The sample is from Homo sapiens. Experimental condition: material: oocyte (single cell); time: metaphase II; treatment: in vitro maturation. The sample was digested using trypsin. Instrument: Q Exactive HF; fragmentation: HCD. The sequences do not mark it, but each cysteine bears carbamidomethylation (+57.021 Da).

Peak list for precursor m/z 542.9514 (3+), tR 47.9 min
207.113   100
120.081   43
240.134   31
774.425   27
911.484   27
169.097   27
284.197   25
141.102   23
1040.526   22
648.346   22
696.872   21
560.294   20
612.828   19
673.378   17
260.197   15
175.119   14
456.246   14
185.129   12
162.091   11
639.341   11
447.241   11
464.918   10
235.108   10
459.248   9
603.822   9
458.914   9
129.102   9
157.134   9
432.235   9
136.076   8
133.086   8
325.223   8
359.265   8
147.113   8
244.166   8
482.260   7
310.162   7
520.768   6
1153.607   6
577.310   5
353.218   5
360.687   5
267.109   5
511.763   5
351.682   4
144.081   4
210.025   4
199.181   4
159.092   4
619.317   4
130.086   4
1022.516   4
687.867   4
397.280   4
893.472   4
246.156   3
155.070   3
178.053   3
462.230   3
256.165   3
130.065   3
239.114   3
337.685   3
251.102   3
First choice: SFPAAIEHTIQWAR (0.99)
Modifications: none
Molecular formula: C75H111N21O20
Calculated monoisotopic mass: 1625.8314 Da
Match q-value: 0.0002
From protein: Ubiquitin-like modifier-activating enzyme 6 (UBA6, A0AVT1)
Location: 629-642
Observed mass: 1625.832 Da
Order taken from the database: S1-F2
Peaks accounted for: imm F at 120.081, int PA-28 at 141.102, int AI-28 at 157.134, imm W at 159.092, int PA at 169.097, y1 at 175.119, int AI at 185.129, a2 at 207.113, b2 at 235.108, int HT at 239.114, int PAA at 240.134, y2 at 246.156, int AAI at 256.165, int EH at 267.109, int PAAI at 353.218, y3 at 432.235, y7-18^2 at 447.241, y7^2 at 456.246, y12^3 at 464.918, int PAAIE at 482.260, y8-18^2 at 511.763, y8^2 at 520.768, y4 at 560.294, y9^2 at 577.310, y10-18^2 at 603.822, y10^2 at 612.828, int PAAIEH at 619.317, y11-18^2 at 639.341, y11^2 at 648.346, y5 at 673.378, y12-18^2 at 687.867, y12^2 at 696.872, y6 at 774.425, y7-18 at 893.472, y7 at 911.484, y8-18 at 1022.516, y8 at 1040.526, y9 at 1153.607